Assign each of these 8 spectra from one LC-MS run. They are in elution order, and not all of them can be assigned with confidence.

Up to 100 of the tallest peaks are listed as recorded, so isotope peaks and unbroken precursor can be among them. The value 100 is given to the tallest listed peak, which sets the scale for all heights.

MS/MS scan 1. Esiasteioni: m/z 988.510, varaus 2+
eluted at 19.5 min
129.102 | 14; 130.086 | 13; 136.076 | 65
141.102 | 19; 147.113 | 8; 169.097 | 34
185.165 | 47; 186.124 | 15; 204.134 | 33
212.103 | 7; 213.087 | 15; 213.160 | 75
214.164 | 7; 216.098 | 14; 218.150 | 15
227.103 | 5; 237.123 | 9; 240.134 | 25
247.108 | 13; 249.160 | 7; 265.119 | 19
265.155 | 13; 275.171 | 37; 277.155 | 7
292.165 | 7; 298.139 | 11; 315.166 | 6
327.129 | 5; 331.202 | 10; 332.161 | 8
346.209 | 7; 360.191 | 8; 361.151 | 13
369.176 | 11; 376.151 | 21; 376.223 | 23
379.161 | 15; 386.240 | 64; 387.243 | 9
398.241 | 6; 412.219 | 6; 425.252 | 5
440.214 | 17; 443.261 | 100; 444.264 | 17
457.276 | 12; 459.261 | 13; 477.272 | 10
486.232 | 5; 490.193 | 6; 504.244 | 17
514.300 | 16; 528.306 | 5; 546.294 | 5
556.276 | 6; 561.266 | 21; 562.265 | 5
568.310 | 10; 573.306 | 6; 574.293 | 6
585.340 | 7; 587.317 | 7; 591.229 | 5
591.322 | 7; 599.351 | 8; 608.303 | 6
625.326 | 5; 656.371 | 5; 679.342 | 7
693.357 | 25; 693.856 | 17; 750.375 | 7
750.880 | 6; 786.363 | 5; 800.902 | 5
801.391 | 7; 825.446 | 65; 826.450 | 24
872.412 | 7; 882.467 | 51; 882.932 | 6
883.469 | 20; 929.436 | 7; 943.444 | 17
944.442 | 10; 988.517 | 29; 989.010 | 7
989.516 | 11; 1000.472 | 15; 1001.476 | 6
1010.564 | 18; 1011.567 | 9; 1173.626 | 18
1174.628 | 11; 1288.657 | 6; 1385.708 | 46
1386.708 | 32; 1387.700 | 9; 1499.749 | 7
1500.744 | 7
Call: VLYTNPDYK(+57.02)PEAAAPAAK (uncertain, 55%); else VLYTNPDYKPE(+57.02)AAAPAAK (outside chance, 5%)
Too few site-determining ions to place the modification firmly.
Fragment matches, taking the likeliest candidate: 213.160 b2+, 825.446 y9+, 136.076 immonium Y, 386.240 y4+, 185.165 a2+, 1385.708 y13+, 169.097 int. AP, 1386.708 y13+ M+1, 240.134 int. AAP, 693.357 y13++, 826.450 y9+ M+1, 376.223 b3+, 376.151 int. PDY, 561.266 int. PDYK(+57.02), 141.102 int. AP-CO, 265.119 int. YT, 1173.626 y11+, 1010.564 y10+, 693.856 y13++ M+1, 440.214 int. PEAAA, 213.087 int. PD, 379.161 int. YTN, 218.150 y2+, 129.102 y1-H2O+, 216.098 int. TN, 459.261 b4-H2O+, 361.151 int. YTN-H2O, 130.086 y1-NH3+, 247.108 int. YT-H2O, 457.276 y5+, 369.176 int. PEAA, 1174.628 y11+ M+1, 298.139 int. PEA, 477.272 b4+, 237.123 int. YT-CO, 1387.700 y13+ M+2, 387.243 y4+ M+1, 1011.567 y10+ M+1, 147.113 y1+, 599.351 y7+, 277.155 int. LY, 212.103 int. NP, 249.160 int. LY-CO, 214.164 b2+ M+1, 1500.744 y14+ M+1, 1499.749 y14+, 587.317 y11++, 750.375 y14++, 490.193 int. NPDY, 412.219 int. K(+57.02)PE, 1288.657 y12+, 574.293 b5-NH3+, 573.306 b5-H2O+, 750.880 y14++ M+1, 800.902 y15++, 562.265 int. PDYK(+57.02) M+1, 327.129 int. NPD, 227.103 int. PE, 786.363 b7-NH3+

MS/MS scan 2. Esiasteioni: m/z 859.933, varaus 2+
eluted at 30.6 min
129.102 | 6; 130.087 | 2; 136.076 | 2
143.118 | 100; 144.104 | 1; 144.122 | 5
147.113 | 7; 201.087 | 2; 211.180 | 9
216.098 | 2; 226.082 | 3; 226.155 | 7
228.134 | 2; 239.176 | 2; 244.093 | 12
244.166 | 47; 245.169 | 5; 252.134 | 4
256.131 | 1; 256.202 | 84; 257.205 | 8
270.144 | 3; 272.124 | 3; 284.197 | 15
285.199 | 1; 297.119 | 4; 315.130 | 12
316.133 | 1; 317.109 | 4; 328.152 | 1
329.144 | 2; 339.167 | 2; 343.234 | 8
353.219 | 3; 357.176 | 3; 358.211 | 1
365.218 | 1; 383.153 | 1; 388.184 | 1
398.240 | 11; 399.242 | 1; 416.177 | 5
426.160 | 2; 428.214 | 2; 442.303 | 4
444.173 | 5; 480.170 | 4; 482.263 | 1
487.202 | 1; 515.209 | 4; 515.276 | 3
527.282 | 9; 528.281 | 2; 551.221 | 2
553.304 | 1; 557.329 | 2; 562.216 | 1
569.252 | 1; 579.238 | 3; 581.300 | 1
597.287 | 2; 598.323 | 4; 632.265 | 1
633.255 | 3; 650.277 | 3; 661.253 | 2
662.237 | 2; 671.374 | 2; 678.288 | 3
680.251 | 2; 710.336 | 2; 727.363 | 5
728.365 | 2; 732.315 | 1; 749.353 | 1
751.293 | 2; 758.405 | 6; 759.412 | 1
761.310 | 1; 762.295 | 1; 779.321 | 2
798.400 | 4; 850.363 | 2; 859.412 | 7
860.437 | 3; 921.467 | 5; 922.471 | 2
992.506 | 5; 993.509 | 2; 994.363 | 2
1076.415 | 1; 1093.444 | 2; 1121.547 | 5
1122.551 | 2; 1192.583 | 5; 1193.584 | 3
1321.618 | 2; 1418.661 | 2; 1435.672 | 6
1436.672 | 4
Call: (+57.02)-LINEAEAYSNDVVPK (probable, 85%)
Fragment matches: 143.118 a1+, 256.202 a2+, 244.166 y2+, 284.197 b2+, 244.093 int. NE, 315.130 int. NEA, 398.240 b3+, 527.282 b4+, 257.205 a2+ M+1, 343.234 y3+, 147.113 y1+, 226.155 y2-H2O+, 129.102 y1-H2O+, 1435.672 y13+, 758.405 y7+, 727.363 b6+, 416.177 int. SNDV, 921.467 y8+, 444.173 int. NEAE, 992.506 y9+, 245.169 y2+ M+1, 1192.583 y11+, 144.122 a1+ M+1, 1121.547 y10+, 480.170 int. YSND, 297.119 int. NEA-H2O, 798.400 b7+, 317.109 int. SND, 598.323 b5+, 1436.672 y13+ M+1, 442.303 y4+, 272.124 int. AEA, 226.082 int. NE-H2O, 357.176 int. INE, 1193.584 y11+ M+1, 201.087 int. EA, 136.076 immonium Y, 329.144 int. NDV, 130.087 y1-NH3+, 993.509 y9+ M+1, 216.098 int. NE-CO, 557.329 y5+, 428.214 int. INEA, 339.167 int. INE-H2O, 922.471 y8+ M+1, 228.134 int. IN, 671.374 y6+, 528.281 b4+ M+1, 1321.618 y12+, 1122.551 y10+ M+1, 710.336 b6-NH3+, 728.365 b6+ M+1, 399.242 b3+ M+1, 759.412 y7+ M+1, 285.199 b2+ M+1, 316.133 int. NEA M+1

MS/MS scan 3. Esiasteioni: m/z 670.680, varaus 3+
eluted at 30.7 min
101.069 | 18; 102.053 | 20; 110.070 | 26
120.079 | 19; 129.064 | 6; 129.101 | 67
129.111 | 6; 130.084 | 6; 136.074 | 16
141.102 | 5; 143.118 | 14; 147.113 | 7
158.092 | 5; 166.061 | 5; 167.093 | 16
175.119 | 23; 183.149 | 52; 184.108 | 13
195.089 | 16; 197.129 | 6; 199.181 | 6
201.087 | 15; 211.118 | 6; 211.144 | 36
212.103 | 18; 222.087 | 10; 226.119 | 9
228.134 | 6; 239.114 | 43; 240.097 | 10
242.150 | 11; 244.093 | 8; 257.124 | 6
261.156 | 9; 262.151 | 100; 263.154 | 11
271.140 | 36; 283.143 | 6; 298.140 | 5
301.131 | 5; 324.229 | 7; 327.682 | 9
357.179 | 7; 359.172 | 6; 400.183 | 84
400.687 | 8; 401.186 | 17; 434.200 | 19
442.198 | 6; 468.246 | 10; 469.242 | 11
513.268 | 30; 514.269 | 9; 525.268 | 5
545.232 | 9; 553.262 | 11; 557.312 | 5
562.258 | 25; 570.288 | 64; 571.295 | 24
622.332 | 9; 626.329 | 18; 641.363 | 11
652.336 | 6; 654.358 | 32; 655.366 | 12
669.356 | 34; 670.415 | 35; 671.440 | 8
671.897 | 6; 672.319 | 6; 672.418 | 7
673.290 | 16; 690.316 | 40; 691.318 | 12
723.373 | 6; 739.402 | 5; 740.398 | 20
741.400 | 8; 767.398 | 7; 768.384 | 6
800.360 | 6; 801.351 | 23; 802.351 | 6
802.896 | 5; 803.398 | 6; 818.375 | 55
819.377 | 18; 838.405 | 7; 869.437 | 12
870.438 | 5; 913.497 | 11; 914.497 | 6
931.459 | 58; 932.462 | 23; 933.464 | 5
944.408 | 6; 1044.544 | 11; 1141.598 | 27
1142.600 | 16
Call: (+57.02)-VNELGVAEPIIQQQGDSR (favoured, 70%)
Fragment matches: 262.151 y2+, 400.183 b3+, 129.101 a1+, 570.288 b5+, 931.459 y8+, 818.375 y7+, 183.149 int. PI-CO, 690.316 y6+, 211.144 int. PI, 271.140 b2+, 513.268 b4+, 1141.598 y10+, 562.258 y5+, 571.295 b5+ M+1, 175.119 y1+, 932.462 y8+ M+1, 801.351 y7-NH3+, 102.053 immonium E, 740.398 b7+, 434.200 y4+, 101.069 immonium Q, 819.377 y7+ M+1, 401.186 b3+ M+1, 673.290 y6-NH3+, 1142.600 y10+ M+1, 201.087 int. AE, 869.437 b8+, 691.318 y6+ M+1, 242.150 int. IQ, 263.154 y2+ M+1, 553.262 b5-NH3+, 1044.544 y9+, 514.269 b4+ M+1, 545.232 y5-NH3+, 244.093 int. NE, 741.400 b7+ M+1, 324.229 int. PII, 357.179 int. NEL, 800.360 y7-H2O+, 359.172 y3-H2O+, 257.124 int. QQ, 802.351 y7-NH3+ M+1, 652.336 b6-NH3+, 723.373 b7-NH3+, 228.134 int. GVA, 158.092 y1-NH3+, 870.438 b8+ M+1, 933.464 y8+ M+2, 298.140 int. AEP

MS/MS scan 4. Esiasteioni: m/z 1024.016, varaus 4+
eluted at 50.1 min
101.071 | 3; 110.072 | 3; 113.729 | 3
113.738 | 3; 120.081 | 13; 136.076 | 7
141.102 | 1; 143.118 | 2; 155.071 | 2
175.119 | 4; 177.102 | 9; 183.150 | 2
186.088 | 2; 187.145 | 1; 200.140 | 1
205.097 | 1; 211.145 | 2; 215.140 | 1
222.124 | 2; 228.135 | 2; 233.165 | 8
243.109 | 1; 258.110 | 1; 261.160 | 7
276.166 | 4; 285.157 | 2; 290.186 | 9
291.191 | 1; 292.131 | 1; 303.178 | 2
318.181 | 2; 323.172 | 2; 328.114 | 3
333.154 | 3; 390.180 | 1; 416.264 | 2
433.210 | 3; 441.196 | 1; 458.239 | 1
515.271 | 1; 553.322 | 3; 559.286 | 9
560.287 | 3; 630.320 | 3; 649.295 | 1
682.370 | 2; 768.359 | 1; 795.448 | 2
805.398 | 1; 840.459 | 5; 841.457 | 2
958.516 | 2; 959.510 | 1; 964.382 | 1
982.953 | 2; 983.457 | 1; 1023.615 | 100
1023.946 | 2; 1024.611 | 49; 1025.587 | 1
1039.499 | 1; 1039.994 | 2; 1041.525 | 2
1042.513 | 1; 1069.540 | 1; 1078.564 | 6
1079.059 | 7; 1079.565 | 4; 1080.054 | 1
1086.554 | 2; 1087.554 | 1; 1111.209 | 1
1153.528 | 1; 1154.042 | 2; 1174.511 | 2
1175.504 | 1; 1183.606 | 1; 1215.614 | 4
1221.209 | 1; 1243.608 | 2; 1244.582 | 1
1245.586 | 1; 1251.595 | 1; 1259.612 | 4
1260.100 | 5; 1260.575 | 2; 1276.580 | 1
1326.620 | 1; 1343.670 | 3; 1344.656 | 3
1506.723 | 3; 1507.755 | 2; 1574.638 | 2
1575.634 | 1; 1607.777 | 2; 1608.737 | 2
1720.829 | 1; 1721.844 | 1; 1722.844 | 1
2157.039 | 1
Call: FLFGQGIGYGEADSFHPLPPQILTYQEQYLEHLQR via the M+1 peak (probable, 90%)
Fragment matches: 120.081 immonium F, 233.165 a2+, 1079.059 y17++ M+1, 136.076 immonium Y, 261.160 b2+, 1078.564 y17++, 1079.565 y17++ M+2, 175.119 y1+, 1215.614 y9+, 553.322 y4+, 110.072 immonium H, 1343.670 y10+, 333.154 int. FGQ, 101.071 immonium Q, 1506.723 y11+, 1607.777 y12+, 795.448 y6+, 682.370 y5+, 958.516 y7+, 318.181 int. LFG, 303.178 y2+, 323.172 int. PPQ, 228.135 int. GIG, 416.264 y3+, 390.180 int. FGQG, 258.110 int. GEA, 1069.540 y8-NH3+, 243.109 int. GQG

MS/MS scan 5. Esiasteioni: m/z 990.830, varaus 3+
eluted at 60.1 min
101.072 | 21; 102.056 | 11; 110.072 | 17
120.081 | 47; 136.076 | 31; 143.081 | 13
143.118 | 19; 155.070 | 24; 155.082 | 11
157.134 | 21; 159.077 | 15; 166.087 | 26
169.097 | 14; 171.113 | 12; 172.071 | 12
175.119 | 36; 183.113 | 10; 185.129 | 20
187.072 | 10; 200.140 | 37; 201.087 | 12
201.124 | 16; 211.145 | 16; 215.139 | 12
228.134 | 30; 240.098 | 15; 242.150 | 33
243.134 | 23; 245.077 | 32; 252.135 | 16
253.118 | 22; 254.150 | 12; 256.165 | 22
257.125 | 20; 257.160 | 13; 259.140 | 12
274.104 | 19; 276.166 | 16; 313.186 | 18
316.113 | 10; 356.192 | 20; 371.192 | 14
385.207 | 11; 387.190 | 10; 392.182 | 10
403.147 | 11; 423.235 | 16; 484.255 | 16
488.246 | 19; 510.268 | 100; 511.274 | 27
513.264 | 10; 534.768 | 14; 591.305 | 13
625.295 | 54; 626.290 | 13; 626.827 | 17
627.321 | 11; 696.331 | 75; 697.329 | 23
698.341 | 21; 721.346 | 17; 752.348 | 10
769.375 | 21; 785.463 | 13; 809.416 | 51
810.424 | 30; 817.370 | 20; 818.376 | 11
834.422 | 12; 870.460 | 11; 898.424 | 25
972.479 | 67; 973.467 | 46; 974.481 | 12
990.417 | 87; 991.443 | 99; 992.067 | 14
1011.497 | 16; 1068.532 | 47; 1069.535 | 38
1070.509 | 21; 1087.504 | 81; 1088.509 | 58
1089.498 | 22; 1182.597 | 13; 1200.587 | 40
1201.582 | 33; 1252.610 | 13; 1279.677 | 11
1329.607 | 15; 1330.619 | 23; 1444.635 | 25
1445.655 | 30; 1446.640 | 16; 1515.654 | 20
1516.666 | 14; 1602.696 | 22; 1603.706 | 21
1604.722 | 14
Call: AALEQANAELGLALSADEIDYLADSFTR via the M+3 peak (secure, 99%)
Fragment matches: 510.268 y4+, 1087.504 y9+, 696.331 y6+, 972.479 y8+, 1088.509 y9+ M+1, 625.295 y5+, 809.416 y7+, 120.081 immonium F, 1068.532 b11+, 1200.587 y10+, 1069.535 b11+ M+1, 175.119 y1+, 1201.582 y10+ M+1, 242.150 int. GLA, 245.077 int. DE, 136.076 immonium Y, 810.424 y7+ M+1, 511.274 y4+ M+1, 1444.635 y12+, 898.424 b9+, 697.329 y6+ M+1, 243.134 int. LE, 256.165 b3+, 698.341 b7+, 769.375 b8+, 101.072 immonium Q, 157.134 int. AL-CO, 257.125 int. ANA, 185.129 int. AL, 274.104 int. SAD, 143.118 int. LG-CO, 276.166 y2+, 201.124 int. LS, 1011.497 b10+, 423.235 y3+, 159.077 int. SA, 371.192 int. LEQ, 143.081 b2+, 201.087 int. AE, 215.139 int. LE-CO, 259.140 y2-NH3+, 171.113 int. LG, 102.056 immonium E, 403.147 int. SADE, 385.207 b4+, 183.113 int. LS-H2O, 316.113 int. ADE, 392.182 int. IDY, 187.072 int. AD, 752.348 b8-NH3+, 513.264 b5+

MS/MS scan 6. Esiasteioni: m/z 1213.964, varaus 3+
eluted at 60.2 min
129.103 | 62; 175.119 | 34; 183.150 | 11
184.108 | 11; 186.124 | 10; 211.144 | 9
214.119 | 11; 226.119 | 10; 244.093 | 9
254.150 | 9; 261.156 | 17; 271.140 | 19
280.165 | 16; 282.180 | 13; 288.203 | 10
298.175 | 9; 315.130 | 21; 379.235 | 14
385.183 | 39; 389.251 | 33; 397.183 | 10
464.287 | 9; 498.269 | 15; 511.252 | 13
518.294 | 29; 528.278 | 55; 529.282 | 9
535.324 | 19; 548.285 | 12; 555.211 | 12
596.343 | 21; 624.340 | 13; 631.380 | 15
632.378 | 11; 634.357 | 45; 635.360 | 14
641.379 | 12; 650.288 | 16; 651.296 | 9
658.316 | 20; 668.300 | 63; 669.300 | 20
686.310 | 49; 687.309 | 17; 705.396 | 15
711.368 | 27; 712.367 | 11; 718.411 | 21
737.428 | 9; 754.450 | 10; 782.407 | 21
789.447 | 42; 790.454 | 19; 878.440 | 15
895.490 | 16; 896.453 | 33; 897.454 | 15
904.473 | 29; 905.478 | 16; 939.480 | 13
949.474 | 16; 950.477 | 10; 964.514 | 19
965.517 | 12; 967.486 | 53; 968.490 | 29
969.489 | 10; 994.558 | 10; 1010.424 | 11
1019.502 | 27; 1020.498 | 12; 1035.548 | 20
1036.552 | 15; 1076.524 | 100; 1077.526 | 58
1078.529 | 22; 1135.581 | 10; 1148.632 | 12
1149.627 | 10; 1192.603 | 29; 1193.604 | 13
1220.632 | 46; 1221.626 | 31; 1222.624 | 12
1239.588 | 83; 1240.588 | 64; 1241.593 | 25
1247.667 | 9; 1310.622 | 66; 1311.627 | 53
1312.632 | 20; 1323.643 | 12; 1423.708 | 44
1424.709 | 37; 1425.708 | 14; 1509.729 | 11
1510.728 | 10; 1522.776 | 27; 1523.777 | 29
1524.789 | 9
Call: AGGEGGSGLPIAPGVPLSVAQDAIVLAYGDDASLETIR via the M+3 peak (probable, 95%)
Fragment matches: 1076.524 y10+, 1239.588 y11+, 1310.622 y12+, 1240.588 y11+ M+1, 668.300 b9-H2O+, 1077.526 y10+ M+1, 1311.627 y12+ M+1, 967.486 b12+, 686.310 b9+, 1220.632 b15+, 1423.708 y13+, 789.447 y7+, 1424.709 y13+ M+1, 175.119 y1+, 389.251 y3+, 896.453 b11+, 1221.626 b15+ M+1, 968.490 b12+ M+1, 518.294 y4+, 904.473 y8+, 1523.777 y14+ M+1, 1019.502 y9+, 1522.776 y14+, 1241.593 y11+ M+2, 1078.529 y10+ M+2, 596.343 int. PLSVAQ, 315.130 b4+, 718.411 y6+, 1312.632 y12+ M+2, 669.300 b9-H2O+ M+1, 658.316 a9+, 790.454 y7+ M+1, 535.324 int. PIAPGV, 687.309 b9+ M+1, 280.165 int. PLS-H2O, 905.478 y8+ M+1, 949.474 b12-H2O+, 631.380 y5+, 897.454 b11+ M+1, 878.440 b11-H2O+, 1425.708 y13+ M+2, 379.235 int. PIAP, 282.180 int. PIA, 1020.498 y9+ M+1, 555.211 b8-H2O+, 1222.624 b15+ M+2, 632.378 y5+ M+1, 183.150 int. LP-CO, 186.124 y3-H2O++, 950.477 b12-H2O+ M+1, 226.119 int. APG, 288.203 y2+, 969.489 b12+ M+2, 244.093 int. QD, 1524.789 y14+ M+2, 254.150 int. PGV, 211.144 int. LP, 464.287 int. PGVPL, 298.175 int. PLS

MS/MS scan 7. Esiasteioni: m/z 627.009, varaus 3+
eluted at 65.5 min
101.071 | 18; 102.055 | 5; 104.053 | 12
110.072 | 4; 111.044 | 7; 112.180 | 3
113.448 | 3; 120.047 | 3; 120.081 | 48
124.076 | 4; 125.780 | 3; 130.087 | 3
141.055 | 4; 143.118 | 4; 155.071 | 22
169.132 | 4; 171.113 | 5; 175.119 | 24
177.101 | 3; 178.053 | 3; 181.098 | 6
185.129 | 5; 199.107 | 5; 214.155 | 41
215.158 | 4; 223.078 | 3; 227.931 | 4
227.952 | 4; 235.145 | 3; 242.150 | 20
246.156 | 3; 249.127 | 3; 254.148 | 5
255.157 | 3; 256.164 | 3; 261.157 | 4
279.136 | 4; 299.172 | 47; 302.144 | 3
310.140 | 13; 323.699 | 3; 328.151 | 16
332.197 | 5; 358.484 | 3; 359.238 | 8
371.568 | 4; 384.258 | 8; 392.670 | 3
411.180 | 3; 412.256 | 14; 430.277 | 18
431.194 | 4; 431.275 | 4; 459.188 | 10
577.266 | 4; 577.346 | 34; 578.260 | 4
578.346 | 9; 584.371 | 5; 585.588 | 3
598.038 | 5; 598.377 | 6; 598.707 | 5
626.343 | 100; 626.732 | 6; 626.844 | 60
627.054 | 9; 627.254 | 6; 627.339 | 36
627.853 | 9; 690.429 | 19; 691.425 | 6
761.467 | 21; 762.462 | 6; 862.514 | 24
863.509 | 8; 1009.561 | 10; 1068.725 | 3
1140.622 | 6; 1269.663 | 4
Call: (+57.02)-ALGIPTEMFTAIFALAR (favoured, 70%)
Fragment matches: 120.081 immonium F, 299.172 b3+, 214.155 a2+, 577.346 y5+, 862.514 y8+, 175.119 y1+, 761.467 y7+, 242.150 b2+, 690.429 y6+, 430.277 y4+, 101.071 a1+, 328.151 int. PTE, 412.256 b4+, 310.140 int. PTE-H2O, 104.053 immonium M, 459.188 int. PTEM, 578.346 y5+ M+1, 384.258 a4+, 359.238 y3+, 181.098 int. PT-H2O, 1140.622 y10+, 199.107 int. PT, 171.113 int. LG, 332.197 int. AIF, 185.129 int. AI, 102.055 immonium E, 261.157 int. IF, 1269.663 y11+, 215.158 a2+ M+1, 143.118 int. LG-CO, 246.156 y2+, 256.164 int. ALA

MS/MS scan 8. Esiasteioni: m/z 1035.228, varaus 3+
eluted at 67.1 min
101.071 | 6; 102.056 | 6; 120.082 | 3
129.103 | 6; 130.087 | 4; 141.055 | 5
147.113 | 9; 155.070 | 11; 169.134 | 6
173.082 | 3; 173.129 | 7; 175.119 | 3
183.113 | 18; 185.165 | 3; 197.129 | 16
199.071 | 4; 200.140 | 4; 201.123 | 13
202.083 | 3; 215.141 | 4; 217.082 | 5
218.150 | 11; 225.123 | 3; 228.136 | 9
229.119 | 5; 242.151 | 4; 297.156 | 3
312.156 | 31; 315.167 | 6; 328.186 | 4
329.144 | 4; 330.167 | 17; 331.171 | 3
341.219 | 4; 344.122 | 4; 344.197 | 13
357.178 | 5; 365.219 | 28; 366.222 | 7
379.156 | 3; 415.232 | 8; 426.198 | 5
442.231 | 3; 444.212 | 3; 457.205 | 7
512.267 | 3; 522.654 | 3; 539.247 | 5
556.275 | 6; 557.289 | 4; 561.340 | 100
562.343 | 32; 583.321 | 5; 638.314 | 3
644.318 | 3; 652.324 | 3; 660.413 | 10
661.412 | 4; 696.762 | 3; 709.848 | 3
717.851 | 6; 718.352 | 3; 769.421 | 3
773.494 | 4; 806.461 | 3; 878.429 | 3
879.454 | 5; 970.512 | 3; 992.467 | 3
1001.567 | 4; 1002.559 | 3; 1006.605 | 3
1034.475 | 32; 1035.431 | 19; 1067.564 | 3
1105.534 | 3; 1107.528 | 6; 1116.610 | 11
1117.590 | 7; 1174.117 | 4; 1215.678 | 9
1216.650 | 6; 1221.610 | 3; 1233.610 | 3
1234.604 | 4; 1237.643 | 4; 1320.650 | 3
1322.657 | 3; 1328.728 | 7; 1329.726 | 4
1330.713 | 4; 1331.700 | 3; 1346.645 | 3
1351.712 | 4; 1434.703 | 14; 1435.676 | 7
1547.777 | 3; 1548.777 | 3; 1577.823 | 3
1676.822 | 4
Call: LSEINSLNVDLVDIEVLVDNNLVPVFAK plus a sodium ion in place of a proton (+21.982 Da), site not determined (probable, 90%)
Fragment matches: 561.340 y5+, 562.343 y5+ M+1, 312.156 b3-H2O+, 365.219 y3+, 183.113 y3++, 330.167 b3+, 197.129 int. VP, 1434.703 b13+, 201.123 b2+, 344.197 int. PVF, 218.150 y2+, 1116.610 y10+, 660.413 y6+, 1215.678 y11+, 228.136 int. IN, 147.113 y1+, 415.232 int. PVFA, 173.129 a2+, 457.205 int. DNNL, 366.222 y3+ M+1, 102.056 immonium E, 129.103 y1-H2O+, 169.134 int. VP-CO, 1107.528 b10+, 315.167 int. INS, 217.082 int. SE, 357.178 int. EIN, 229.119 int. DI, 130.087 y1-NH3+, 1174.117 y21++, 200.140 y2-H2O+, 773.494 y7+, 661.412 y6+ M+1, 328.186 int. LVD, 557.289 b5+, 199.071 int. SE-H2O, 1001.567 y9+, 344.122 int. DNN, 329.144 int. VDN, 1676.822 b15+, 444.212 int. SEIN, 202.083 int. NS, 1547.777 b14+, 1548.777 b14+ M+1, 442.231 int. LVDN, 1067.564 y19++, 297.156 int. INS-H2O, 120.082 immonium F, 331.171 b3+ M+1, 970.512 b9+, 644.318 b6+

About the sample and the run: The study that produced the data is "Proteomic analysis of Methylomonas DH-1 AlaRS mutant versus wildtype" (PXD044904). Sample origin: Methylomonas sp. Cell lysate proteins (100 µg) in TEAB reduced with DTT, alkylated with IAA, trypsin-digested, desalted on Oasis HLB; nanoLC on PepMap C18 50 cm, 130 min gradient; Q Exactive Plus positive mode, data-dependent top 12. The sample: strain: DH-1; material: cells; medium: nitrate mineral salts medium with 20% methane. Protease for the digest: trypsin. Instrument and fragmentation method: Q Exactive Plus, HCD.